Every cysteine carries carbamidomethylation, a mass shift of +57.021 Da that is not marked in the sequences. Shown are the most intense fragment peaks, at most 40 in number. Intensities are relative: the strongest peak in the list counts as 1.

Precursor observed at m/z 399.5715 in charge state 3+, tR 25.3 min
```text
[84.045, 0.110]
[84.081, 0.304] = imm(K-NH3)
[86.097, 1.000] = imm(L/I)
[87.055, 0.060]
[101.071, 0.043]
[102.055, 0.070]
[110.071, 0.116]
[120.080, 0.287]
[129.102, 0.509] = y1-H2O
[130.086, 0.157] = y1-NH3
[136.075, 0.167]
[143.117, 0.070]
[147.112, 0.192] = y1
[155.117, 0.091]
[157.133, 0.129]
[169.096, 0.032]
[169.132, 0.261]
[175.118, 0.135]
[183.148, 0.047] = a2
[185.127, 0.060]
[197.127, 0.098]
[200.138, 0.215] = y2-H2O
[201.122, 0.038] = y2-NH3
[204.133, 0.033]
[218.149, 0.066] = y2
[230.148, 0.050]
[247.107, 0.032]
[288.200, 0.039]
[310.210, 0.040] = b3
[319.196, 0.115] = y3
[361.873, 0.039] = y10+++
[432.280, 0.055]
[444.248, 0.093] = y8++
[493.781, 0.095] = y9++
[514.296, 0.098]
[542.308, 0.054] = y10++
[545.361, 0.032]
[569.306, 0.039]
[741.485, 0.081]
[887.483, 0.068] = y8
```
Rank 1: LPVSIRPDTAK, probability 0.99
Modifications: none; Mass error: +0.2 ppm; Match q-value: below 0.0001; Protein's organism: Phaeodactylum tricornutum; Measured neutral mass: 1195.693 Da

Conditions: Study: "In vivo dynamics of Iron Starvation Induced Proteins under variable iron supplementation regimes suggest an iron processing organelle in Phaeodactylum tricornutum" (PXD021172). In terms of species, the sample is from Phaeodactylum tricornutum. Experimental condition: material: cells. The digest was prepared with trypsin. Analysis was carried out on Q Exactive Plus.